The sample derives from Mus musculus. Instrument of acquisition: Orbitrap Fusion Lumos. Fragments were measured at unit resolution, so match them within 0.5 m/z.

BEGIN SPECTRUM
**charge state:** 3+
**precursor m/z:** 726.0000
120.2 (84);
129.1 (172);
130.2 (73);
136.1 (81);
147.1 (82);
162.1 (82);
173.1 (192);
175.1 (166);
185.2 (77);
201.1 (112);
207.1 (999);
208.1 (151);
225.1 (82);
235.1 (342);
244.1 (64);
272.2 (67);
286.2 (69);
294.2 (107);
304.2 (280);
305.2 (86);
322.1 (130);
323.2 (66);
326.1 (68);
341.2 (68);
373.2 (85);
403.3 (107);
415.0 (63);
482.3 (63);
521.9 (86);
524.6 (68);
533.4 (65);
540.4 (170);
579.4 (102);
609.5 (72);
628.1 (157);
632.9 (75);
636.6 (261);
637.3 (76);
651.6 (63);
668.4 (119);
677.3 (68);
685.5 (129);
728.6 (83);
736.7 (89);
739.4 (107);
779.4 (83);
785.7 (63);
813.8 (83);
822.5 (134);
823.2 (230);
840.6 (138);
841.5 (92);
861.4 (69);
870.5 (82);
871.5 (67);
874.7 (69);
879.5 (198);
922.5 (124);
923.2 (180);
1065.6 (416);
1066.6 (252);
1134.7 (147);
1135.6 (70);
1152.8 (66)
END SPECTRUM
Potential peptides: {"SFSLGDLSHS(ph)PQTAQHVER": "95%"}
Modifications: phosphorylation on S10
Theoretical neutral mass: 2174.9746 Da
Error: +1.6 ppm
Bonds covered: 11 of 18
From protein: Coiled-coil domain-containing protein 177 (Ccdc177, Q3UHB8)
Organism: Mus musculus
Order not shown by the fragments: S1-F2, L4-S8, H9-S10, P11-Q12
Fragment matches: {"a2": 207.1, "y9": 1065.6, "b2": 235.1, "y2": 304.2, "y11-H3PO4 2+": 636.6, "y9 isotope": 1066.6, "y4": 540.4, "y1": 175.1, "y7": 840.6, "y15-H3PO4 2+ or y7-H2O": 822.5, "b3": 322.1, "y11 2+": 685.5, "y17-H3PO4 2+": 922.5, "y5": 668.4, "y3": 403.3, "a3": 294.2, "y6": 739.4, "y7 isotope": 841.5, "y13-H3PO4 2+": 736.7, "imm(F)": 120.2, "a8": 779.4, "y2-H2O": 286.2, "y9 2+": 533.4}